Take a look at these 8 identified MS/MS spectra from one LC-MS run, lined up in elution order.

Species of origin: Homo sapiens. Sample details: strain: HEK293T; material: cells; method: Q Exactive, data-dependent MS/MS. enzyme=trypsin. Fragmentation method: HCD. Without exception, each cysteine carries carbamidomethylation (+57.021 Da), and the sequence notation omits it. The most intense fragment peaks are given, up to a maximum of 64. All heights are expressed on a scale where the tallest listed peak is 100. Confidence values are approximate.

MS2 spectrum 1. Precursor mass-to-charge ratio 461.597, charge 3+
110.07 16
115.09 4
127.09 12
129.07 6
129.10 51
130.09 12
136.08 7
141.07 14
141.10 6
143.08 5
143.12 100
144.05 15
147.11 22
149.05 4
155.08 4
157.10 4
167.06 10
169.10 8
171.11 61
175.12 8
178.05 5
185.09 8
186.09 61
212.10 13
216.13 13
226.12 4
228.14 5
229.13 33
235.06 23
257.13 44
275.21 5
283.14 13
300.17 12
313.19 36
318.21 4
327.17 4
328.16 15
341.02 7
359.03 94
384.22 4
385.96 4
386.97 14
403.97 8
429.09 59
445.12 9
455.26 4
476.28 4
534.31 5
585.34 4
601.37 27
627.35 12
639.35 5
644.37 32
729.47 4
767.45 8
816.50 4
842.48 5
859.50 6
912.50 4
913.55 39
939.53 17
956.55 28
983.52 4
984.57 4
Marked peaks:
- 147.11: y1
- 275.21: y2
- 601.37: y6
- 729.47: y7
- 816.50: y8
- 913.55: y9
- 585.34: y13++
- 143.08: b1
- 328.16: b4
- 129.10: y1-H2O
- 130.09: y1-NH3
- 115.09: a1
- 300.17: a4
Sequence: (+43.01)-VAGGAAPSKPASAKK
Confidence in the match: 0.90
Explained intensity: 19%; Backbone bonds with an ion: 9 of 14; Species: Homo sapiens; Measured neutral mass: 1381.769 Da

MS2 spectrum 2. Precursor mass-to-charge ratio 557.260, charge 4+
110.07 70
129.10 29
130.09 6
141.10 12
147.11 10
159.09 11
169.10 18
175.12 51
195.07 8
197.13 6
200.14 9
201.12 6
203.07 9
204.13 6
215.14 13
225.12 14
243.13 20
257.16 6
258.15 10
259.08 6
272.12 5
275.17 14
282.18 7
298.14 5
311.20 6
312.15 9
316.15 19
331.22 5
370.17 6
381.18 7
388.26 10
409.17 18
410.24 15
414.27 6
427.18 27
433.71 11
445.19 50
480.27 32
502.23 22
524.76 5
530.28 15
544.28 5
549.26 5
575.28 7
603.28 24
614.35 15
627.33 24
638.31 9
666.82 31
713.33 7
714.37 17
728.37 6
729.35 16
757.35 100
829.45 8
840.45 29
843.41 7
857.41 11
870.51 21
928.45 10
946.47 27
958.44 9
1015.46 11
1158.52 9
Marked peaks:
- 175.12: y1
- 638.31: y11++
- 666.82: y12++
- 502.23: b4
- 603.28: b5
- 757.35: b7
- 728.37: y6-NH3
- 857.41: y7-NH3
- 928.45: y8-NH3
- 370.17: b3-NH3
- 575.28: a5
- 729.35: a7
- 110.07: immonium H
- 159.09: immonium W
Sequence: TERDTPGHGSGWAETPRTDR
Confidence in the match: 0.90
Explained intensity: 36%; Backbone bonds with an ion: 6 of 19; Species: Homo sapiens; Measured neutral mass: 2225.011 Da

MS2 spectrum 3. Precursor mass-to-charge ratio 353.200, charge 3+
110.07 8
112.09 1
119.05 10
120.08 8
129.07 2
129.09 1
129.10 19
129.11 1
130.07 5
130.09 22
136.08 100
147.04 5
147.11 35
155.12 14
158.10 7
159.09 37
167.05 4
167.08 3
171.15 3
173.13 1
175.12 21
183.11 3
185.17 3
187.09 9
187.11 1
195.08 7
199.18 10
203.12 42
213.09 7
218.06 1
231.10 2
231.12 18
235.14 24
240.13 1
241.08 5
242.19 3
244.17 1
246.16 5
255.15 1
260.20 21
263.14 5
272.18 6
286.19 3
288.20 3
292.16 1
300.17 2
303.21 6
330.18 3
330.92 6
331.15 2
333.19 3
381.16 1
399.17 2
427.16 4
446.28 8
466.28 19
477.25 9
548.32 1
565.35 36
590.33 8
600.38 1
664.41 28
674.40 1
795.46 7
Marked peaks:
- 175.12: y1
- 303.21: y2
- 466.28: y3
- 565.35: y4
- 664.41: y5
- 795.46: y6
- 263.14: b2
- 286.19: y2-NH3
- 548.32: y4-NH3
- 235.14: a2
- 330.18: VMV internal
- 112.09: immonium R-NH3
- 136.08: immonium Y
Sequence: YVMVVYKR
Confidence in the match: 0.99
Explained intensity: 40%; Backbone bonds with an ion: 6 of 7; Species: Homo sapiens; Measured neutral mass: 1056.578 Da

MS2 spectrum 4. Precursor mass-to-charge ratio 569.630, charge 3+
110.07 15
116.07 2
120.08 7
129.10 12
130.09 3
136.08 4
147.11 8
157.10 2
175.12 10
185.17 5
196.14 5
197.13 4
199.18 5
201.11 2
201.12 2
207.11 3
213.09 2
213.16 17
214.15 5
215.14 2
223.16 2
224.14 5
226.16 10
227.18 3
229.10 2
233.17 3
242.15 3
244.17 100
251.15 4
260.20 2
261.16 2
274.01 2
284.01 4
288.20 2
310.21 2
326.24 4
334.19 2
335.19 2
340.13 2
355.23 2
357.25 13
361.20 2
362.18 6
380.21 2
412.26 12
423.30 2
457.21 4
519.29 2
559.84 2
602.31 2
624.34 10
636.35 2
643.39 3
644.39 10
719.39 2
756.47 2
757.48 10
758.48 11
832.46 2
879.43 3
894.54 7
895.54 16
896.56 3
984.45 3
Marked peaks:
- 147.11: y1
- 244.17: y2
- 412.26: y4
- 624.34: y6
- 227.18: b2
- 355.23: b3
- 129.10: y1-H2O
- 130.09: y1-NH3
- 226.16: y2-H2O
- 879.43: y9-NH3
- 199.18: a2
- 457.21: PMLD internal
Sequence: ILQPMLDASNPDPAPK
Confidence in the match: 0.90
Explained intensity: 43%; Backbone bonds with an ion: 6 of 15; Species: Homo sapiens; Measured neutral mass: 1705.868 Da

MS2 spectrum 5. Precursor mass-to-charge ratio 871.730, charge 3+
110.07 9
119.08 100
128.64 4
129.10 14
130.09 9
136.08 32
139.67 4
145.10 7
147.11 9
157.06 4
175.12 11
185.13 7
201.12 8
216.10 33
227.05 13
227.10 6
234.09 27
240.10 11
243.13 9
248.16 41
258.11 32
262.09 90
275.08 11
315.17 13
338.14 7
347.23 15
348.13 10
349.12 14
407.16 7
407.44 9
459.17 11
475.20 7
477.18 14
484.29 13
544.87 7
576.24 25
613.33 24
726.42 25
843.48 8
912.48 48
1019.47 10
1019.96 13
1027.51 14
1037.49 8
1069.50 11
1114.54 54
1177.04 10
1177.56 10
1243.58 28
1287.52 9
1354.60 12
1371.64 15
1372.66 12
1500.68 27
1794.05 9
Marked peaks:
- 147.11: y1
- 248.16: y2
- 347.23: y3
- 484.29: y4
- 613.33: y5
- 726.42: y6
- 912.48: y8
- 1027.51: y9
- 1114.54: y10
- 1243.58: y11
- 1371.64: y12
- 1500.68: y13
- 1019.47: y18++
- 262.09: b2
- 349.12: b3
- 477.18: b4
- 576.24: b5
- 129.10: y1-H2O
- 130.09: y1-NH3
- 459.17: b4-H2O
- 234.09: a2
- 201.12: SL internal
- 216.10: SQ internal
- 240.10: EQ-H2O internal
- 243.13: LE internal
- 258.11: EQ internal
- 315.17: SQV internal
- 338.14: SSY internal
- 110.07: immonium H
- 136.08: immonium Y
Sequence: TCSQVSSYSLEQESN(+0.98)GEIEHVTK
Confidence in the match: 0.99
Explained intensity: 69%; Backbone bonds with an ion: 16 of 22; Species: Homo sapiens; Measured neutral mass: 2612.168 Da

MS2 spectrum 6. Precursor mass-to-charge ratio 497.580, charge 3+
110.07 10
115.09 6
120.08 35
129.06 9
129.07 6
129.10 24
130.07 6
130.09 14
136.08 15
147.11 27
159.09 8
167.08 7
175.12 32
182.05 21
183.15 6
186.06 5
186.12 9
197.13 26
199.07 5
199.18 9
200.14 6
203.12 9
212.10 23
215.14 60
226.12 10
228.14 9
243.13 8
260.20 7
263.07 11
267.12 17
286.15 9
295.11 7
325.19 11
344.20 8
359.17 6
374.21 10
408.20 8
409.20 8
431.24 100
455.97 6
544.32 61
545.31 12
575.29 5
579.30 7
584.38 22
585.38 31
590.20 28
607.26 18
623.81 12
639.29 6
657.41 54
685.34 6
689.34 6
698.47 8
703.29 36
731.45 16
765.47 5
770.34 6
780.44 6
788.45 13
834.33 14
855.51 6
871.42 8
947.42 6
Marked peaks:
- 175.12: y1
- 374.21: y3
- 431.24: y4
- 544.32: y5
- 657.41: y6
- 788.45: y7
- 590.20: b5
- 703.29: b6
- 834.33: b7
- 947.42: b8
- 286.15: y2-NH3
- 639.29: b6-CH4SO
Sequence: M(+15.99)PACNIMLLGAQR
Confidence in the match: 0.99
Explained intensity: 37%; Backbone bonds with an ion: 7 of 12; Species: Homo sapiens; Measured neutral mass: 1489.718 Da

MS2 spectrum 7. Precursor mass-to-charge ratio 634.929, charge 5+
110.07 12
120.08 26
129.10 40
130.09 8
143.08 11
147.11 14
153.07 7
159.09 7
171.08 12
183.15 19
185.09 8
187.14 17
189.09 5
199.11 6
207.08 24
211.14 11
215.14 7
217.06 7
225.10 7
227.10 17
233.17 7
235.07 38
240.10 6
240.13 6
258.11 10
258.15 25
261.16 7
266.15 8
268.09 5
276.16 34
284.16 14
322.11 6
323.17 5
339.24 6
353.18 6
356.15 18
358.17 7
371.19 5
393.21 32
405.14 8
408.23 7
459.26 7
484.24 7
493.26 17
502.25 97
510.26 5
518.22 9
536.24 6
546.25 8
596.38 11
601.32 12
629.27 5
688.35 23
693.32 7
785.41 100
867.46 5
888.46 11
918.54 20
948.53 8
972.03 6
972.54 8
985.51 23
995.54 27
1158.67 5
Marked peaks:
- 147.11: y1
- 276.16: y2
- 502.25: y4
- 601.32: y5
- 688.35: y6
- 785.41: y7
- 393.21: y7++
- 995.54: y9
- 972.03: y18++
- 235.07: b2
- 322.11: b3
- 536.24: b5
- 129.10: y1-H2O
- 130.09: y1-NH3
- 258.15: y2-H2O
- 484.24: y4-H2O
- 171.08: b2-CH4SO
- 217.06: b2-H2O
- 258.11: b3-CH4SO
- 405.14: b4-H2O
- 518.22: b5-H2O
- 207.08: a2
- 183.15: PL-CO internal
- 185.09: PS internal
- 187.14: TI-CO internal
- 189.09: ST internal
- 199.11: PE-CO internal
- 211.14: PL internal
- 215.14: TI internal
- 225.10: HS internal
- 227.10: PE internal
- 266.15: PSV-H2O internal
- 284.16: PSV internal
- 339.24: LKP internal
- 356.15: PEE internal
- 358.17: GGKD internal
- 510.26: PSVPE internal
- 110.07: immonium H
- 120.08: immonium F
Sequence: M(+15.99)SSTIFSTGGKDPLSANHSLKPLPSVPEEK
Confidence in the match: 0.90
Explained intensity: 77%; Backbone bonds with an ion: 11 of 29; Species: Homo sapiens; Measured neutral mass: 3169.609 Da

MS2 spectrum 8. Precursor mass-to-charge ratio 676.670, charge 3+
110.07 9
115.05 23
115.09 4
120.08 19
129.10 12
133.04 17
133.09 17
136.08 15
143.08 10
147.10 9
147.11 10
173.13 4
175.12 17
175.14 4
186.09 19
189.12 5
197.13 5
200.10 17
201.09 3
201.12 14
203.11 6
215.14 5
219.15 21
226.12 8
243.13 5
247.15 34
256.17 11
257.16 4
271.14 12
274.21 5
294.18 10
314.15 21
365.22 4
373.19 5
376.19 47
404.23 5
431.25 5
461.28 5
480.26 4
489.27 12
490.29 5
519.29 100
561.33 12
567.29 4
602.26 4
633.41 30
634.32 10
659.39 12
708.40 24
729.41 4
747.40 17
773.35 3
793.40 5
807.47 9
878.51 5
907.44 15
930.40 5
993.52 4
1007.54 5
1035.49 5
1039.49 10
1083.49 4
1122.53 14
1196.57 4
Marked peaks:
- 147.11: y1
- 294.18: y2
- 365.22: y3
- 519.29: y5
- 634.32: y6
- 747.40: y7
- 907.44: y8
- 1035.49: y10
- 1122.53: y11
- 115.05: b1
- 186.09: b2
- 314.15: b3
- 793.40: b8
- 993.52: b10
- 129.10: y1-H2O
- 404.23: y4-H2O
- 226.12: PGA internal
- 373.19: PGAF internal
- 110.07: immonium H
- 120.08: immonium F
- 133.04: immonium C(cam)
Sequence: (+43.01)-AAQIGAHTLSGACLDPGAFK
Confidence in the match: 0.99
Explained intensity: 43%; Backbone bonds with an ion: 13 of 19; Species: Homo sapiens; Measured neutral mass: 2026.988 Da